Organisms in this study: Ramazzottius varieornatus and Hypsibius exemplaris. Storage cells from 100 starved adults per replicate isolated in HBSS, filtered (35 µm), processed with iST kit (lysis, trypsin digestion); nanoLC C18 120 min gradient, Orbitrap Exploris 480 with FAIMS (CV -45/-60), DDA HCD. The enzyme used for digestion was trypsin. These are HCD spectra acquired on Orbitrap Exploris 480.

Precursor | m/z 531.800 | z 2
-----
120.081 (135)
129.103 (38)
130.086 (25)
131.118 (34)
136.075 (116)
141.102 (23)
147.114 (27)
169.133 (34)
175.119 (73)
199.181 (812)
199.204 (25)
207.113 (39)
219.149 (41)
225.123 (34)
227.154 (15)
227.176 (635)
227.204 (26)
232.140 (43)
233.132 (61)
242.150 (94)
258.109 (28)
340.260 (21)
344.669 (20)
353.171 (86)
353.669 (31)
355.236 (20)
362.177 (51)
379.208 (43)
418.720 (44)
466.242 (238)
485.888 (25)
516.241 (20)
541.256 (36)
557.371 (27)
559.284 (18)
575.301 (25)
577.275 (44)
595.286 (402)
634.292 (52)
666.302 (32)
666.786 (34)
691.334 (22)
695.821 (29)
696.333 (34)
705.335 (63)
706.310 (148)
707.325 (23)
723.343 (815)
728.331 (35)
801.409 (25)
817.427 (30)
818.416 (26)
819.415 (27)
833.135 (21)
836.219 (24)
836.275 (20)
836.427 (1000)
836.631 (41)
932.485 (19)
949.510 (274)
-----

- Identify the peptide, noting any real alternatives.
  ILIQESFGR
Probability correct: 99%

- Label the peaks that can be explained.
  120.081 (immonium F), 175.119 (y1), 199.181 (a2), 227.176 (b2), 232.140 (y2), 242.150 (int(IQ)), 258.109 (int(QE)), 340.260 (b3), 353.171 (y6-H2O^2), 355.236 (int(LIQ)), 362.177 (y6^2), 379.208 (y3), 418.720 (y7^2), 466.242 (y4), 577.275 (y5-H2O), 595.286 (y5), 705.335 (y6-H2O), 706.310 (y6-NH3), 723.343 (y6), 818.416 (y7-H2O), 819.415 (y7-H2O+i), 836.427 (y7), 932.485 (y8-NH3), 949.510 (y8)